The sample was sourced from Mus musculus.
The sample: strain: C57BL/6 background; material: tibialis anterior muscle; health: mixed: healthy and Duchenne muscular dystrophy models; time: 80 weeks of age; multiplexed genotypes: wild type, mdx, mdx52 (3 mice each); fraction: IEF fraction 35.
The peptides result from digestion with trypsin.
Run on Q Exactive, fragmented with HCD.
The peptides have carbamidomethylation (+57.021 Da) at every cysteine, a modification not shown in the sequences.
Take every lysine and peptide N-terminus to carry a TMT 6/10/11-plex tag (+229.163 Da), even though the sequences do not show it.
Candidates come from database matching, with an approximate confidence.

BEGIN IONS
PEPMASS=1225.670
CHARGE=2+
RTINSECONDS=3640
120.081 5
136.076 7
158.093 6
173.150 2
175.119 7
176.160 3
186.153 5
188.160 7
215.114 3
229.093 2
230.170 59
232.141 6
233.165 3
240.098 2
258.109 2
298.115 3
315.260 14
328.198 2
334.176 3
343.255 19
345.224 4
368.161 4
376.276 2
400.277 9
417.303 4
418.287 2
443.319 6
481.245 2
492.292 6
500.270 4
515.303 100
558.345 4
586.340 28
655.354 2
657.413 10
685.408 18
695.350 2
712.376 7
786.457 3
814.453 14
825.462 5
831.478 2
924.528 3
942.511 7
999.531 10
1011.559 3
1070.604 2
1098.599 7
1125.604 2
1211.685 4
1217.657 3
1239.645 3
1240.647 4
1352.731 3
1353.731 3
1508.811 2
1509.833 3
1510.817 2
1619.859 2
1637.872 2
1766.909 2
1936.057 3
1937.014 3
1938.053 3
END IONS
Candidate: LGDAVEQGVINNSVLGYFIGR [very strong]
Elemental formula: C107[13C]4H177N28[15N]O33; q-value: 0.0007; Order taken from the database: none
Fragment matches: b3 (515.30), tag ion (230.17), b4 (586.34), b1 (343.26), b5 (685.41), b6 (814.45), a1 (315.26), a5 (657.41), b8 (999.53), b2 (400.28), y6 (712.38), y1 (175.12), b9 (1098.60), b7 (942.51), Imm-Y (136.08), y2 (232.14), y1-NH3 (158.09), y4 (492.29), Imm-F (120.08), y7 (825.46), a4 (558.35), b10 (1211.69), y11 iso1 (1240.65), GYF internal (368.16), y3 (345.22), y12 iso1 (1353.73), y11 (1239.65), a6 (786.46), y12 (1352.73), y2-NH3 (215.11), y8 (924.53), y9 (1011.56), LGY internal (334.18), y3-NH3 (328.20), y15-NH3 (1619.86), y5 (655.35), EQ-H2O internal (240.10), NN internal (229.09), y6-NH3 (695.35), y14 (1508.81), y10 (1125.60), a9 (1070.60), LGYF internal (481.25), EQ internal (258.11)